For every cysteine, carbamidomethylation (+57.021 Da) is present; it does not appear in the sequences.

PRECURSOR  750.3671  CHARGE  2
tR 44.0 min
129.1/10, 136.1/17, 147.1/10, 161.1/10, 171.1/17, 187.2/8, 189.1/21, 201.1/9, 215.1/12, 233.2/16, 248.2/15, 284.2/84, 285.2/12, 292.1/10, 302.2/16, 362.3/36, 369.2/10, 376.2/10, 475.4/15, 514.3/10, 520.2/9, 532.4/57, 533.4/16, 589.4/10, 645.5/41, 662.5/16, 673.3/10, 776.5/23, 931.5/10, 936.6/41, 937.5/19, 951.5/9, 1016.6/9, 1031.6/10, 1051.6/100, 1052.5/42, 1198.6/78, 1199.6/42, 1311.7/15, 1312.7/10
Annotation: y1 (147.1), y2 (248.2), y3 (362.3), y4 (475.4), y5 (532.4), y6 (645.5), y7 (776.5), y8 (936.6), y9 (1051.6), y10 (1198.6), y11 (1311.7), b2 (189.1), b3 (302.2), y1-H2O (129.1), y5-H2O (514.3), b2-H2O (171.1), b3-H2O (284.2), a2 (161.1), y5 isotope (533.4), y8 isotope (937.5), y9 isotope (1052.5), y10 isotope (1199.6), y11 isotope (1312.7)
What it could be:
* STLFDCMLGLNTK: confident, 99%
Mods: only the fixed ones; Calculated mass: 1498.7160 Da; Matched intensity: 79%; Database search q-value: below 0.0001; From protein: ABC transporter related (Nmar_1654, A9A1N5); Protein positions: 44-56; Organism: Nitrosopumilus maritimus

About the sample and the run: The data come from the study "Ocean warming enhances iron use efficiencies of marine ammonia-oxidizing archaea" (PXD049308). Sample origin: Nitrosopumilus maritimus SCM1. The study asks how growth temperature and iron availability interact to shape iron requirements and iron use efficiency in the marine ammonia-oxidizing archaeon Nitrosopumilus maritimus SCM1. Cultures were grown at 23, 27 and 32 °C under low-iron (250 nM) and high-iron (1.25 µM) conditions, and whole-cell proteomes were compared. Recorded for this sample: strain: SCM1; material: whole cells; medium: trace metal clean medium with 1 mM ammonia. The proteins were cleaved with trypsin. MS used: Orbitrap Fusion. Low-resolution MS/MS; allow 0.5 m/z on fragment masses.